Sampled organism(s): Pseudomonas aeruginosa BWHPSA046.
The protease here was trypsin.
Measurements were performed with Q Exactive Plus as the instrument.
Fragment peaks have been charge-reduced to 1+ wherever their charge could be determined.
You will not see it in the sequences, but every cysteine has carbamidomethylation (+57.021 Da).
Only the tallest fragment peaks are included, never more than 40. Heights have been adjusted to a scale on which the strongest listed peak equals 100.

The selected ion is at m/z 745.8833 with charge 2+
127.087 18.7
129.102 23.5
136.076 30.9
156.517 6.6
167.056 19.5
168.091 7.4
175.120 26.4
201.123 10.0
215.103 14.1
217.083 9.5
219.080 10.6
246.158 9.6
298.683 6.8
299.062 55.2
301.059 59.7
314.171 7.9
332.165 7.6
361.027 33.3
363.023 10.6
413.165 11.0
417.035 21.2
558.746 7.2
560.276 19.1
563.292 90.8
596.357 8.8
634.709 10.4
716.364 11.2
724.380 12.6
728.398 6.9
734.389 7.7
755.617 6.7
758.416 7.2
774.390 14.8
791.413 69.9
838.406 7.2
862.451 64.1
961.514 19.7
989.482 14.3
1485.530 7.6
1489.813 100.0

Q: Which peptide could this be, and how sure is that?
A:
1. VDVSEVAGK[Carbamyl]PGAYR - probable, 90%

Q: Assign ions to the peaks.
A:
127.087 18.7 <?>
129.102 23.5 <?>
136.076 30.9 <Y immonium>
156.517 6.6 <?>
167.056 19.5 <?>
168.091 7.4 <?>
175.120 26.4 <y1>
201.123 10.0 <?>
215.103 14.1 <b2>
217.083 9.5 <?>
219.080 10.6 <?>
246.158 9.6 <?>
298.683 6.8 <?>
299.062 55.2 <?>
301.059 59.7 <?>
314.171 7.9 <b3>
332.165 7.6 <?>
361.027 33.3 <?>
363.023 10.6 <?>
413.165 11.0 <?>
417.035 21.2 <?>
558.746 7.2 <?>
560.276 19.1 <?>
563.292 90.8 <y5>
596.357 8.8 <?>
634.709 10.4 <?>
716.364 11.2 <?>
724.380 12.6 <?>
728.398 6.9 <?>
734.389 7.7 <y6>
755.617 6.7 <?>
758.416 7.2 <?>
774.390 14.8 <y7-NH3>
791.413 69.9 <y7>
838.406 7.2 <?>
862.451 64.1 <y8>
961.514 19.7 <y9>
989.482 14.3 <?>
1485.530 7.6 <?>
1489.813 100.0 <?>

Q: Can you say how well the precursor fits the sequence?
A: Computed m/z 745.8835, giving -0.3 ppm error.

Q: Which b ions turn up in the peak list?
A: b2 and b3.

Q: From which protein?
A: Uric acid oxidase (uriA, A0A0B4N4Y1), residues 451 to 464 (not unique: other genes encoding it, 3).